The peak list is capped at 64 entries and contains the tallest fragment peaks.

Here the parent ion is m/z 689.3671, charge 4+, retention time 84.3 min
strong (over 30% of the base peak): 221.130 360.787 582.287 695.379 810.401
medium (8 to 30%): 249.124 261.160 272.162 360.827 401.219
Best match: GITFIVQALEENSTLQSIDLSSNFK (prob. 60%)
Precursor neutral mass: 2753.439 Da
Peak labels:
* 221.13 = int(TF-28)
* 249.12 = int(TF)
* 261.16 = int(FI)
* 272.16 = b3
* 401.22 = b4-18
* 582.29 = y5
* 695.38 = y6
* 810.40 = y7

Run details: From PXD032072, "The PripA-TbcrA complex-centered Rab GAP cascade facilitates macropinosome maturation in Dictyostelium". Biological source: Dictyostelium discoideum. The digest was prepared with trypsin. Fragmentation by HCD; spectra measured on Q Exactive.